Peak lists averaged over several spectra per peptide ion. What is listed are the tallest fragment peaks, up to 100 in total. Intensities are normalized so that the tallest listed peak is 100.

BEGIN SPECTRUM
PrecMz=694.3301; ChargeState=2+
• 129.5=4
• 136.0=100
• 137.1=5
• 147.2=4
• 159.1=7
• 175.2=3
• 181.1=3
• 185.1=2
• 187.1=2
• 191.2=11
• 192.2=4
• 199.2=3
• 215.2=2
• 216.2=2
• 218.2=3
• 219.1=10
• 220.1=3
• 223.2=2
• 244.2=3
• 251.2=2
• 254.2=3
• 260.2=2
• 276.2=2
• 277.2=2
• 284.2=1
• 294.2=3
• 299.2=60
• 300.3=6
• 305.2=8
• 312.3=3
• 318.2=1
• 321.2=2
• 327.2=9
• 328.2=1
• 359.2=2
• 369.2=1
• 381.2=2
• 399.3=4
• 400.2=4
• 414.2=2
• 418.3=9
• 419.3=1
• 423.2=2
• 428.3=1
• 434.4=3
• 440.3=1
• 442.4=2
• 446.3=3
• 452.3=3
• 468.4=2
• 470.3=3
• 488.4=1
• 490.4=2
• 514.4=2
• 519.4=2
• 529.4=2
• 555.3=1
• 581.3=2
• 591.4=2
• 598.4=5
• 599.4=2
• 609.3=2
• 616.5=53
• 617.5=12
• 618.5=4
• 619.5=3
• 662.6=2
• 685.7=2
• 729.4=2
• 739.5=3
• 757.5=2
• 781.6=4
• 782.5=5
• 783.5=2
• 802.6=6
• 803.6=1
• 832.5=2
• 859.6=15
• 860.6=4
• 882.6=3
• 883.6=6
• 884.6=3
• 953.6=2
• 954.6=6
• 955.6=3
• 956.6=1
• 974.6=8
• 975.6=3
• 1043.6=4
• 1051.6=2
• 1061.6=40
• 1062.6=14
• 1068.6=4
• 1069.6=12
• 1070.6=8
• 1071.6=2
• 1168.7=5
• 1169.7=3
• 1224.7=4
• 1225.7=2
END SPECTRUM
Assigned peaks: 147.2 (y1); 218.2 (y2); 305.2 (y3); 418.3 (y4); 519.4 (y5); 616.5 (y6); 802.6 (y7); 859.6 (y8); 974.6 (y9); 1061.6 (y10); 1224.7 (y11); 327.2 (b2); 598.4 (y6-H2O); 1043.6 (y10-H2O); 299.2 (a2); 159.1 (immonium W); 419.3 (y4 M+1); 617.5 (y6 M+1); 803.6 (y7 M+1); 860.6 (y8 M+1); 975.6 (y9 M+1); 1062.6 (y10 M+1); 1225.7 (y11 M+1)
Candidate: YYSDGWPTLSAK (0.99)
PTMs: none | Molecular formula: C65H90N14O20 | Bonds covered: 11 of 11

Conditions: The specimen is from Zea mays. Ion dissociation was performed by HCD. Fragments were measured at unit resolution, so match them within 0.5 m/z.